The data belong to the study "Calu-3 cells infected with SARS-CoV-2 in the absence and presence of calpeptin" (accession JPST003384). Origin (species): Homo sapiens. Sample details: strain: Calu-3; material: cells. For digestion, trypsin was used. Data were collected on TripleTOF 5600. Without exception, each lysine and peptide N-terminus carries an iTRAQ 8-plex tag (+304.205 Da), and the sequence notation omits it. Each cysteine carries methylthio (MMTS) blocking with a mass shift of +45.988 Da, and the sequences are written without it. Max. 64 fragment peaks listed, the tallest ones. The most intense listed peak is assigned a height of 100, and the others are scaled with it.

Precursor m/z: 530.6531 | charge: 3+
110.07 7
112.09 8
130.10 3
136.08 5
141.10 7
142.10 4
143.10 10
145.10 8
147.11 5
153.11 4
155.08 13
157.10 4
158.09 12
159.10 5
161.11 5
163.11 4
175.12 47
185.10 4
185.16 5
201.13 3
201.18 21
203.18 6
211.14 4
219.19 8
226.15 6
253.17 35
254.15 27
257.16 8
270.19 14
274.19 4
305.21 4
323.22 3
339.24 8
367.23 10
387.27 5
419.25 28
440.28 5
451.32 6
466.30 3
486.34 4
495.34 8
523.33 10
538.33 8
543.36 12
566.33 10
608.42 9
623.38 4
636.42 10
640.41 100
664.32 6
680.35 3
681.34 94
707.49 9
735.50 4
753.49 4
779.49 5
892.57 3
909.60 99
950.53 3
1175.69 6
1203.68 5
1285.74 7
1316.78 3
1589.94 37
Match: NFDLRPGVIVR (99%)
Modifications: only the fixed ones
Monoisotopic mass: 1588.9356 Da
Share of listed intensity explained: 70%
Cleavages seen: 9 of 10
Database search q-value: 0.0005
Neutral mass: 1588.937 Da
Explained peaks: 112.09: imm R-NH3 | 155.08: internal-PG | 157.10: internal-GV | 158.09: y1-NH3 | 175.12: y1 | 254.15: internal-PGV | 257.16: y2-NH3 | 270.19: internal-LR | 274.19: y2 | 305.21: tag ion | 367.23: internal-PGVI | 387.27: y3 | 419.25: b1 | 466.30: internal-PGVIV | 486.34: y4 | 538.33: a2 | 543.36: y5 | 566.33: b2 | 623.38: y6-NH3 | 640.41: y6 | 664.32: b3-NH3 | 681.34: b3 | 779.49: y7-NH3 | 892.57: y8-NH3 | 909.60: y8 | 950.53: b5 | 1203.68: b8 | 1316.78: b9 | 1589.94: parent